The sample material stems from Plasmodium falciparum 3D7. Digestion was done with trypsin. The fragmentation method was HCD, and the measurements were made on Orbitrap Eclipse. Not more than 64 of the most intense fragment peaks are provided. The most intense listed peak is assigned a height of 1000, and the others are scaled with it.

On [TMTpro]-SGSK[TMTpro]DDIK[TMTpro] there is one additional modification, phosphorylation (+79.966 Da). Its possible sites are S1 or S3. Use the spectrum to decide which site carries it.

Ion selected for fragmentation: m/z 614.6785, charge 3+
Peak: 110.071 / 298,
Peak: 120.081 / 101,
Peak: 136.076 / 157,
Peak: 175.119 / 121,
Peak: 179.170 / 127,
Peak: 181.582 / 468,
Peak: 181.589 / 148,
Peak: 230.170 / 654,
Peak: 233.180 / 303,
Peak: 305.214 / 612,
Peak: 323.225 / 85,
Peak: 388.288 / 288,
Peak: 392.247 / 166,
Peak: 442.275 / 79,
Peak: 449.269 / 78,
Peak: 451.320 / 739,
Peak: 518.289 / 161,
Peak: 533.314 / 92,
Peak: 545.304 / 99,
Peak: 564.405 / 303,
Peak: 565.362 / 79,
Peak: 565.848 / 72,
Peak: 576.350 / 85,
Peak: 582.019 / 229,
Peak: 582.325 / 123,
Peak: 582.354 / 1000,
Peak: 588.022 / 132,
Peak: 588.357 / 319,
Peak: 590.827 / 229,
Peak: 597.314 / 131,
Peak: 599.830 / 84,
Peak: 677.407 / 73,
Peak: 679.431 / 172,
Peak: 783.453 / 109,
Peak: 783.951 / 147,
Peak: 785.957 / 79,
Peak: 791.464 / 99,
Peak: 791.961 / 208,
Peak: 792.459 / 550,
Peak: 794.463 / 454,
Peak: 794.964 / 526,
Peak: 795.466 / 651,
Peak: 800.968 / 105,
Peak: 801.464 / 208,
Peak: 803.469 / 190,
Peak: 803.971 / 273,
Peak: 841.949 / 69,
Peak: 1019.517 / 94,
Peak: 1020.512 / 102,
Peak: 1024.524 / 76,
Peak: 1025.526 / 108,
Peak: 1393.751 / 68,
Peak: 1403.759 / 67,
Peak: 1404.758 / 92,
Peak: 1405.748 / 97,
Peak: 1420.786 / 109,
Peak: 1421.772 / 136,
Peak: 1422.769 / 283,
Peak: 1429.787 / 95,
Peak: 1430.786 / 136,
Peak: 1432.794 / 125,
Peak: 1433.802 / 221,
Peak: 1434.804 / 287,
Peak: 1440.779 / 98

S3, not S1, is consistent with b1 at 392.247, b2 at 449.269 and y6 at 1393.751. Site: S3. Peptide: [TMTpro]-SGS[Phospho]K[TMTpro]DDIK[TMTpro].

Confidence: 0.99
Assigned peaks:
intact tag 305.214
b1 392.247
b2 449.269
y1 451.320
b3-H3PO4 518.289
b5-H3PO4^2 533.314
y2 564.405
p-H3PO4^3 582.019
b6-H3PO4^2 590.827
y3 679.431
y4 794.463
y6 1393.751